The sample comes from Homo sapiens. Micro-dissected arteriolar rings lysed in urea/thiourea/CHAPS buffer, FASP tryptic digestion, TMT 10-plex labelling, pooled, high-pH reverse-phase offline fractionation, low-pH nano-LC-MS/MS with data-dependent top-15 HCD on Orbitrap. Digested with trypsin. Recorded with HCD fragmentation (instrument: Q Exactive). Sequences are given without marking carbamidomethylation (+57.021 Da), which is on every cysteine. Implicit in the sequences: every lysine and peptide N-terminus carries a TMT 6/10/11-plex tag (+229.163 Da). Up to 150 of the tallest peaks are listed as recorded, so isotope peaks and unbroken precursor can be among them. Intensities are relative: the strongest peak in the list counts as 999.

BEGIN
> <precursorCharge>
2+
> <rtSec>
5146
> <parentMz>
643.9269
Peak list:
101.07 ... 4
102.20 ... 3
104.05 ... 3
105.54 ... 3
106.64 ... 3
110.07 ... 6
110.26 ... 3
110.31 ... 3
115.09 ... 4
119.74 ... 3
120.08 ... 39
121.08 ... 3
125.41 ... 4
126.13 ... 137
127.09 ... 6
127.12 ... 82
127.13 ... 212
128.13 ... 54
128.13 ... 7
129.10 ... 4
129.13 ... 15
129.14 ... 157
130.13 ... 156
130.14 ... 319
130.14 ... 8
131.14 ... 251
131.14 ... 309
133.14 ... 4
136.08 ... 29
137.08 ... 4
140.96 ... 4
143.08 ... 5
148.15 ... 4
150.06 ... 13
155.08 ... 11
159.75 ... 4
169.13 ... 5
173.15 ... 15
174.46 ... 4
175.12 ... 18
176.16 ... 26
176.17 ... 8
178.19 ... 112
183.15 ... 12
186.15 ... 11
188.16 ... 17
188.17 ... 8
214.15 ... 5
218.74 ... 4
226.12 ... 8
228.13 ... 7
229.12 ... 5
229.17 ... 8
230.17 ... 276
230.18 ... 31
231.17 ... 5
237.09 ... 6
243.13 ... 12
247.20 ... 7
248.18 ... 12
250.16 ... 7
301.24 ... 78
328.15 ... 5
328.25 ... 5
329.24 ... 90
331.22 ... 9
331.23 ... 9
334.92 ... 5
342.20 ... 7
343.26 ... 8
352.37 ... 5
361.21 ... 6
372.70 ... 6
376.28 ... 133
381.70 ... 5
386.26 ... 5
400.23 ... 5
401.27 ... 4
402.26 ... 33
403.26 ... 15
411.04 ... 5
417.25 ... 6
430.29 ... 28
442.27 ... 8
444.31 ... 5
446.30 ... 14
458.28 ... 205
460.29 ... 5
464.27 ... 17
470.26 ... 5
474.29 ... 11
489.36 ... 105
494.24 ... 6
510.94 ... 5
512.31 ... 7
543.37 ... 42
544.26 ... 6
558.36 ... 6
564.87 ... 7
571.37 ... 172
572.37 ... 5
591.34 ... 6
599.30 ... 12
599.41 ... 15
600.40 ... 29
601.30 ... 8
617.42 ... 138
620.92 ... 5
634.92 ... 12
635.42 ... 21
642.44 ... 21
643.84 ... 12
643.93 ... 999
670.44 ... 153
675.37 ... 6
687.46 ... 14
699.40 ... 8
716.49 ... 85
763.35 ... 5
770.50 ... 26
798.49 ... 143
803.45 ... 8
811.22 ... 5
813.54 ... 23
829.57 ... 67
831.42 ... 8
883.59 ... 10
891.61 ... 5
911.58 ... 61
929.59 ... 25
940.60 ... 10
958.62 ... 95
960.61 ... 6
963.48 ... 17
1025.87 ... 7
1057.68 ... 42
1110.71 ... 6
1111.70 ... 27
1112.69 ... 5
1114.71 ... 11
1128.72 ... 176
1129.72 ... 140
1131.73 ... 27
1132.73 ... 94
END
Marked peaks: Q immonium 101.07, tag reporter 126.13, tag reporter 127.12, tag reporter 127.13, tag reporter 128.13, tag reporter 128.13, tag reporter 129.13, tag reporter 129.14, tag reporter 130.13, tag reporter 130.14, tag reporter 130.14, tag reporter 131.14, tag reporter 131.14, internal-VQ 228.13, cleaved tag 230.17, cleaved tag isotope 231.17, internal-EL 243.13, a1 301.24, b1 329.24, internal-ELV 342.20, y1 376.28, a2 430.29, b2 458.28, internal-ELVQ 470.26, y2 489.36, a3 543.37, b3 571.37, b3 isotope 572.37, y3-H2O 599.41, y3-NH3 600.40, y3 617.42, precursor-H2O 2+ 634.92, precursor-NH3 2+ 635.42, a4 642.44, precursor 2+ 643.93, b4 670.44, y4 716.49, a5 770.50, b5 798.49, y5 829.57, a6 883.59, b6 911.58, y6-H2O 940.60, y6 958.62
Top hit: VELVQLK
How sure: high
Modified residues: only the fixed ones
Monoisotopic mass: 1285.8375 Da
Precursor error: +1.3 ppm
Share of listed intensity explained: 77%
From protein: cGMP-dependent protein kinase 1 (PRKG1, Q13976)
Order not fixed by the main ion series: none